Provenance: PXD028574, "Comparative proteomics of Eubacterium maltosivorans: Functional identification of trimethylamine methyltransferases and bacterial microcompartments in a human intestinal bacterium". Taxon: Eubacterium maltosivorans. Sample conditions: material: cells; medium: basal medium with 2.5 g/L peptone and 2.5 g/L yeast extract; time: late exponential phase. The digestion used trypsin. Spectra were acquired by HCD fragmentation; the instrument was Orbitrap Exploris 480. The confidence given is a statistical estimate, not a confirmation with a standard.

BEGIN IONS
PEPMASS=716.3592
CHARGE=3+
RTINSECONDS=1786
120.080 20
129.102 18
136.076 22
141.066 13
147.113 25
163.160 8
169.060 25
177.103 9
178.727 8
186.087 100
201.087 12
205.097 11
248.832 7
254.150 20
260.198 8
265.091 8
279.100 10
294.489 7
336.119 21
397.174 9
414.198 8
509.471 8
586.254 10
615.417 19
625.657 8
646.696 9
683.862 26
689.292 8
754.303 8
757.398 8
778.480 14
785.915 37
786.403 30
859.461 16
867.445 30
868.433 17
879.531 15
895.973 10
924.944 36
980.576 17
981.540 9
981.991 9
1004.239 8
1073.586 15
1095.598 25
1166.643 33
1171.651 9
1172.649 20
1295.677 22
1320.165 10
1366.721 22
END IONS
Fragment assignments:
147.113 → y1 +K
260.198 → y2 +I
615.417 → y6
778.480 → y7 +Y
879.531 → y8 +T
980.576 → y9 +T
1095.598 → y10 +D
1166.643 → y11 +A
1295.677 → y12 +E
1366.721 → y13 +A
683.862 → y13(2+)
757.398 → y14(2+) +F
785.915 → y15(2+) +G
867.445 → y16(2+) +Y
924.944 → y17(2+) +D
186.087 → b2 +AN
414.198 → b4 +ID
129.102 → y1-H2O
169.060 → b2-NH3
397.174 → b4-NH3
177.103 → internal GF-CO
201.087 → internal AE
205.097 → internal GF
336.119 → internal DYG
120.080 → F immonium
136.076 → Y immonium
Ranking:
1. ANIDYGFAEADTTYGKLGIK: confident
Mods: none
Molecular formula: C97H147N23O32
Mass error: -1.2 ppm
Cleavages seen: 15 of 19
Protein: Small ribosomal subunit protein uS3 (rpsC, A0A4P9C8C9)
Species: Eubacterium maltosivorans
Observed mass: 2146.056 Da
Order not fixed by the main ion series: A1-N2, G15-G18